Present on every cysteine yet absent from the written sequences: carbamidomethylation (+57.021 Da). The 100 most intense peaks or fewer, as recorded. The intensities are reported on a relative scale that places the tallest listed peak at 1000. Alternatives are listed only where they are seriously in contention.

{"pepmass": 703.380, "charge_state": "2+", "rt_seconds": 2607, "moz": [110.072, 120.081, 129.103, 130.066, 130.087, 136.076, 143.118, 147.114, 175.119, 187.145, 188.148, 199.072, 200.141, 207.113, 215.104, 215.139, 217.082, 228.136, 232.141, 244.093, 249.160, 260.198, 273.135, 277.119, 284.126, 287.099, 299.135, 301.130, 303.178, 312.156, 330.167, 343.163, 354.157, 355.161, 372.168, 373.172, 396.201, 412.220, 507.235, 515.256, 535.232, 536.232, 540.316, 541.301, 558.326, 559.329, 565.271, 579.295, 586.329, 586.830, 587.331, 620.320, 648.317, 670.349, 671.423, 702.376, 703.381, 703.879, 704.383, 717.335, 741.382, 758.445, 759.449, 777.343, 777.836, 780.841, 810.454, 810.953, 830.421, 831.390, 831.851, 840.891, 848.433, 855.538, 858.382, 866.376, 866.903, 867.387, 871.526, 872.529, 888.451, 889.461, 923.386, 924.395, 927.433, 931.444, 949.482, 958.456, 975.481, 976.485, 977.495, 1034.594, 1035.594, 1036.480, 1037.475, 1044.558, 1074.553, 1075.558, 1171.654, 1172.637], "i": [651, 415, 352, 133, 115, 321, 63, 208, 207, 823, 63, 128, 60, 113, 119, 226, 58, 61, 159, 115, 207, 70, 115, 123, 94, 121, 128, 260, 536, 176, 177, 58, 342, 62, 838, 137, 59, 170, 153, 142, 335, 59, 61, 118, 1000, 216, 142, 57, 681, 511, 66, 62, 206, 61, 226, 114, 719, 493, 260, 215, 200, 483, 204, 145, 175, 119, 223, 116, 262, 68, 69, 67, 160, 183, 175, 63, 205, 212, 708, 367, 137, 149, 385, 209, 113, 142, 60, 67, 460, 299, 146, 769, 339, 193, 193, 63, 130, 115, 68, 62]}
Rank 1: SFHYLSLPSNLK
Certainty: near certain, 99%
Alternatives: none close
Theoretical neutral mass: 1404.7402 Da | Intensity explained: 59% | Cleavages seen: 7 of 11 | Protein match: Fibulin-7 (FBLN7, Q53RD9) | Species: Homo sapiens | Order not fixed by the main ion series: S1-F2, S6-L7, P8-N10
Annotation:
* 558.326 = y5+
* 372.168 = b3+
* 1034.594 = y9+
* 703.381 = prec++
* 871.526 = y8+
* 586.329 = y10++
* 110.072 = imm(H)
* 586.830 = y10++ isotope
* 703.879 = prec++ isotope
* 758.445 = y7+
* 120.081 = imm(F)
* 872.529 = y8+ isotope
* 129.103 = y1-H2O+
* 354.157 = b3-H2O+
* 1035.594 = y9+ isotope
* 535.232 = b4+
* 136.076 = imm(Y)
* 830.421 = b7-H2O+
* 301.130 = int(HY)
* 704.383 = prec++ 2nd isotope
* 559.329 = y5+ isotope
* 717.335 = b6-H2O+
* 147.114 = y1+
* 648.317 = b5+
* 759.449 = y7+ isotope
* 412.220 = int(LPSN)
* 848.433 = b7+
* 507.235 = a4+
* 565.271 = b10-NH3++
* 373.172 = b3+ isotope
* 299.135 = int(PSN)
* 541.301 = y5-NH3+
* 130.087 = y1-NH3+
* 273.135 = int(HY-CO)
* 207.113 = a2+
* 260.198 = y2+
* 1171.654 = y10+
* 587.331 = y10++ 2nd isotope
* 620.320 = a5+
* 355.161 = b3-H2O+ isotope
* 540.316 = y5-H2O+
* 228.136 = int(NL)
* 200.141 = int(NL-CO)
* 536.232 = b4+ isotope
Probable co-eluting peptide: ESLVSFAMQHVR/2 at m/z 702.36, with y1+ 175.119, b2+ 217.082, b3+ 330.167, y5+ 670.349, y6+ 741.382, y7+ 888.451, y8+ 975.481, y9+ 1074.553

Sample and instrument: Species sampled: Homo sapiens. Peptide fragmentation: HCD.